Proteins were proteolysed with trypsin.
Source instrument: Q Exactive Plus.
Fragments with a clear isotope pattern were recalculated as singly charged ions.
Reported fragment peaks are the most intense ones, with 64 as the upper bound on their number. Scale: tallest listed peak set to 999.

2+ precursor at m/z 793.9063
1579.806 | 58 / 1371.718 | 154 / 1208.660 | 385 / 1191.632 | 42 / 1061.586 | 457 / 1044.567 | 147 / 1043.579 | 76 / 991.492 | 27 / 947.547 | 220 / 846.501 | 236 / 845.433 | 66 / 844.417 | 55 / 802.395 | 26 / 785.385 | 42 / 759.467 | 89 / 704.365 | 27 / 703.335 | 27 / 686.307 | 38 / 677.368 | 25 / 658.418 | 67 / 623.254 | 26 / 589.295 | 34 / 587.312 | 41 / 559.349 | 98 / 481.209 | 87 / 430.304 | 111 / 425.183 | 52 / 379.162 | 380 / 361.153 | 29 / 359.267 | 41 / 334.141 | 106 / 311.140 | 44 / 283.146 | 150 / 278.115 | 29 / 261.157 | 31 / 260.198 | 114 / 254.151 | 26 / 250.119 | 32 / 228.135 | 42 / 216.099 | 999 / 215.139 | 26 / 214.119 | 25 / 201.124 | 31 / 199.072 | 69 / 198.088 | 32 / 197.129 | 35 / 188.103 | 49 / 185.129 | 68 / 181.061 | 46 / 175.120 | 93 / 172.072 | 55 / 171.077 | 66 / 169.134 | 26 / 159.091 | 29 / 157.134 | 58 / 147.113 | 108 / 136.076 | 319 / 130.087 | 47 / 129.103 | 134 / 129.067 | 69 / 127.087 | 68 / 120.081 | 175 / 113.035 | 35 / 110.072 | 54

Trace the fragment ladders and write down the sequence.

Precursor m/z 793.9063 at 2+ works out to 1585.798 Da neutral mass.

The y ladder begins at 19.018 (water plus a proton) and is read from the C-terminus:
y1 147.113: +128.095 = K
y2 260.198: +113.085 = L/I
y3 359.267: +99.069 = V
y4 430.304: +71.037 = A
y5 559.349: +129.045 = E
y6 658.418: +99.069 = V
y7 759.467: +101.049 = T
y8 846.501: +87.034 = S
y9 947.547: +101.046 = T
y10 1061.586: +114.039 = N
y11 1208.660: +147.074 = F
y12 1371.718: +163.058 = Y
Gap from the last y ion to MH+: 215.09 = tentatively N + T, or Q + S, order unknown

Series: b; read from: N-terminus; start: a proton (1.007):
b2 216.099: +215.092 = tentatively N + T, or Q + S, order unknown
b3 379.162: +163.063 = Y

From these steps alone: [gap 215.092]YFNTSTVEAVLK. Each L may be isoleucine.

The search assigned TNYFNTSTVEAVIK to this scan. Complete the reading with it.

- TN: calculated 215.091, observed 215.092
Peptide mass: 1585.799 Da (calculated).

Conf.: 0.99
Interpreted peaks:
| m/z | ion |
|---|---|
| 120.081 | imm F |
| 129.103 | y1-H2O |
| 130.087 | y1-NH3 |
| 136.076 | imm Y |
| 147.113 | y1 |
| 188.103 | a2 |
| 198.088 | b2-H2O |
| 199.072 | b2-NH3 |
| 201.124 | int TV |
| 216.099 | b2 |
| 250.119 | int NY-CO |
| 260.198 | y2 |
| 278.115 | int NY |
| 283.146 | int YF-CO |
| 311.140 | int YF |
| 359.267 | y3 |
| 361.153 | b3-H2O |
| 379.162 | b3 |
| 425.183 | int NYF |
| 430.304 | y4 |
| 559.349 | y5 |
| 623.254 | b5-NH3 |
| 658.418 | y6 |
| 677.368 | y12-H2O^2+ |
| 759.467 | y7 |
| 846.501 | y8 |
| 947.547 | y9 |
| 1043.579 | y10-H2O |
| 1044.567 | y10-NH3 |
| 1061.586 | y10 |
| 1191.632 | y11-NH3 |
| 1208.660 | y11 |
| 1371.718 | y12 |